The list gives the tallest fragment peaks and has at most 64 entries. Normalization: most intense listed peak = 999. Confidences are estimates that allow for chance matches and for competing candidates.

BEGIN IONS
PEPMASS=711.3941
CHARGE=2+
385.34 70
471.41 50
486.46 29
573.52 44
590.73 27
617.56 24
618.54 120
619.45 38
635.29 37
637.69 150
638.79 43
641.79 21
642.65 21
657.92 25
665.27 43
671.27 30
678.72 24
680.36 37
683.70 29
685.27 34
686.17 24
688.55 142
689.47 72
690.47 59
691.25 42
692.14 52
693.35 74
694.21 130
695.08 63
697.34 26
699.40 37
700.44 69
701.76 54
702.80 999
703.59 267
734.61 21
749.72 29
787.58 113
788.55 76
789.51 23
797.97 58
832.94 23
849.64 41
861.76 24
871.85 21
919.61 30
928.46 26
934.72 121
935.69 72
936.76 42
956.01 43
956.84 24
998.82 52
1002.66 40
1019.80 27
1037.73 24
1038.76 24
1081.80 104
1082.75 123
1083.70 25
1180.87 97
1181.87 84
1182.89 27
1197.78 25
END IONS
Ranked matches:
  QIVFFVDSTPIR	99%
Calculated mass: 1420.7715 Da
Error: +1.5 ppm
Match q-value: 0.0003
Precursor neutral mass: 1420.774 Da
Residues whose order the peaks leave open: Q1-I2, P10-R12
Ions assigned: 385.34 is y3 | 471.41 is b4-NH3 | 486.46 is y4 | 573.52 is y5 | 617.56 is b5-H2O | 618.54 is b5-NH3 | 619.45 is b5-NH3 M+1 | 688.55 is y6 | 689.47 is y6 M+1 | 702.80 is precursor-H2O++ | 734.61 is b6 | 787.58 is y7 | 849.64 is b7 | 919.61 is b8-NH3 | 934.72 is y8 | 935.69 is y8 M+1 | 1019.80 is b9-H2O | 1037.73 is b9 | 1081.80 is y9 | 1180.87 is y10 | 1181.87 is y10 M+1

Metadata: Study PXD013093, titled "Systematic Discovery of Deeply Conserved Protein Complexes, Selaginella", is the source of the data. Organism: Selaginella moellendorffii. Recorded for this sample: run type: fraction series; material: green tissue; extract: native protein extract, size exclusion chromatography; fraction: SEC fraction 30. The proteins had been digested by trypsin. MS/MS acquired on Orbitrap Fusion Lumos. Fragments were measured at unit resolution, so match them within 0.5 m/z.